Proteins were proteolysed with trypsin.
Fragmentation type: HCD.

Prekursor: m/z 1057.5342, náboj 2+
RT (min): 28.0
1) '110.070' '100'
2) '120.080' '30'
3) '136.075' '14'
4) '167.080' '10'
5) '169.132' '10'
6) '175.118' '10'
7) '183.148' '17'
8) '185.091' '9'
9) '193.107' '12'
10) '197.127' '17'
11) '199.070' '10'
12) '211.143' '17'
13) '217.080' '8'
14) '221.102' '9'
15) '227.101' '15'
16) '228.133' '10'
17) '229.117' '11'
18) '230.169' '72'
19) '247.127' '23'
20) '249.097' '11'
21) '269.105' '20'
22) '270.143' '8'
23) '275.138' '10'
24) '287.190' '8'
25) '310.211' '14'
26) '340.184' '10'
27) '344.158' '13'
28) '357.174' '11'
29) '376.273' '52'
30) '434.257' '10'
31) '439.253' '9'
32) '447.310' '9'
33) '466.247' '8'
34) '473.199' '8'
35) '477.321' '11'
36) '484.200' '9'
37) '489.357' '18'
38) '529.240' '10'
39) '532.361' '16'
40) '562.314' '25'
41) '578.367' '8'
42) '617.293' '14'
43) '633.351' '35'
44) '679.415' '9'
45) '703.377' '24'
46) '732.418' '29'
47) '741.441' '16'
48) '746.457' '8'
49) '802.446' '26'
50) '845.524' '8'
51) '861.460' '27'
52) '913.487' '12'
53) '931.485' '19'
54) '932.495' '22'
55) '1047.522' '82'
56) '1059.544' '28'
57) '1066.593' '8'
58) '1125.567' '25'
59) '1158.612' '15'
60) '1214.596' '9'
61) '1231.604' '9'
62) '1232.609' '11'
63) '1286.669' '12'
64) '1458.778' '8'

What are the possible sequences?
(+229.16)-GFQAVEADPSLLQHMLE
Posterior probability: 0.99

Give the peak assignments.
110.070 imm. H
120.080 imm. F
230.169 intact tag
287.190 b1
434.257 b2
529.240 y4
562.314 b3
633.351 b4
732.418 b5
861.460 b6
932.495 b7
1047.522 b8
1231.604 b10
1232.609 b10+i

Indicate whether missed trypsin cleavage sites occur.
Missed cleavages: none.

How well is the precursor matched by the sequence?
The deviation from the calculated m/z of 1057.5431 is -8.4 ppm.

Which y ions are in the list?
y4.

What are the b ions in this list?
b1, b2, b3, b4, b5, b6, b7, b8 and b10.